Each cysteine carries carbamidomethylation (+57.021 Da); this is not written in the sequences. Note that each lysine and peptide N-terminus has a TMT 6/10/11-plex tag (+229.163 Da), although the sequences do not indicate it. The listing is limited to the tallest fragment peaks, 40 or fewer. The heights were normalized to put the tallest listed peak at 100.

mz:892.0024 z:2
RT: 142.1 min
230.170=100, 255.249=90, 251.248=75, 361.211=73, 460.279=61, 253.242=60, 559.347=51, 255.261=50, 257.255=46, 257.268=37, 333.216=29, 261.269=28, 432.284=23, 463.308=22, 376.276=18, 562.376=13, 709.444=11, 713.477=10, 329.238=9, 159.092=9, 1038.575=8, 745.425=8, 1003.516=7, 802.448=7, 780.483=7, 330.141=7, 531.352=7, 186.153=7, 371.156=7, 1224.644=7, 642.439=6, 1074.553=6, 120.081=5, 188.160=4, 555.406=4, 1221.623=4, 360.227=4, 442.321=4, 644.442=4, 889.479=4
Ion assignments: 376.276 y1+ +K | 463.308 y2+ +S | 562.376 y3+ +V | 709.444 y4+ +F | 780.483 y5+ +A | 1038.575 y8+ +GSN | 361.211 b1+ +M | 460.279 b2+ +V | 559.347 b3+ +V | 745.425 b4+ +W | 802.448 b5+ +G | 889.479 b6+ +S | 1003.516 b7+ +N | 1074.553 b8+ +A | 1221.623 b9+ +F | 333.216 a1+ | 432.284 a2+ | 531.352 a3+ | 330.141 int. GSNA | 120.081 immonium F | 159.092 immonium W | 230.170 whole tag
Ranking:
  MVVWGSNAFVSK - confident
Formula: C77[13C]8H133N17[15N]2O20S; Monoisotopic mass: 1781.9904 Da; Mass error: -0.1 ppm; Cleavages seen: 11 of 11; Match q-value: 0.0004; From protein: Biphenyl hydrolase like (BPHL, A0A3Q2G0Q8); Location: 151-162; Measured neutral mass: 1781.990 Da

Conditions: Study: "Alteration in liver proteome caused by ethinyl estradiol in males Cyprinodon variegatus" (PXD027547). Sample from Cyprinodon variegatus. Recorded for this sample: run type: fraction series; material: liver; sex: male; TMT mix: 5 ethinyl estradiol 100 ng/L pools and 5 solvent control (DMSO) pools; time: 7 days exposure. The proteins had been digested by trypsin. The instrument used was LTQ Orbitrap Elite.